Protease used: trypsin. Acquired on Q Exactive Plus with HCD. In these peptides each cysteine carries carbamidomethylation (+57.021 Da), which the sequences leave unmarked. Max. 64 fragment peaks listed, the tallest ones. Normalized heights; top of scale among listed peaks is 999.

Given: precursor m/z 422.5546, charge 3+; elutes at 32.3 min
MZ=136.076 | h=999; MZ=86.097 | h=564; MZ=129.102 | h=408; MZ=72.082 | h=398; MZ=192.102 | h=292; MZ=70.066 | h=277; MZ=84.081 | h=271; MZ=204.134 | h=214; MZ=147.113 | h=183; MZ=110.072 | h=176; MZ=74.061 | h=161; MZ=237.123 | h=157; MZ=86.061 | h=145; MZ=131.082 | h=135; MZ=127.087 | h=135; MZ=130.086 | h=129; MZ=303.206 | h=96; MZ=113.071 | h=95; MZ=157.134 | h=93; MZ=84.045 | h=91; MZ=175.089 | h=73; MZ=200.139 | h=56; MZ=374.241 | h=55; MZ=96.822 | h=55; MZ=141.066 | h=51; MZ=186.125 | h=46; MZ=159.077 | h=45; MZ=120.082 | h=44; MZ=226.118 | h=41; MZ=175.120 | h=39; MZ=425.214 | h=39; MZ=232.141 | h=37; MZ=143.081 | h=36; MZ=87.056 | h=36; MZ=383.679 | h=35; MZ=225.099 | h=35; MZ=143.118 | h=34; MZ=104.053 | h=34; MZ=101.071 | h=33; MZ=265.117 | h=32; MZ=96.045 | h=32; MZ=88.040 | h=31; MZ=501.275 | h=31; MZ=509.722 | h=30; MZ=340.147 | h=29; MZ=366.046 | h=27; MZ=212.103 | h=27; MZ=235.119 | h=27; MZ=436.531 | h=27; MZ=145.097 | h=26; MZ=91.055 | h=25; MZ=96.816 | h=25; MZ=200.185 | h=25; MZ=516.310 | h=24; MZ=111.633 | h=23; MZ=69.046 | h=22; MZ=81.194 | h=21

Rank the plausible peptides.
YTGNKDAAAAVGK
Reliability: 99%

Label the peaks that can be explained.
mz,ion
72.082,immonium V
74.061,y1(2+)
84.081,immonium K-NH3
87.056,immonium N
88.040,immonium D
129.102,y1-H2O
130.086,y1-NH3
136.076,immonium Y
147.113,y1
186.125,y2-H2O
204.134,y2
237.123,a2
265.117,b2
303.206,y3
374.241,y4
501.275,y11(2+)
516.310,y6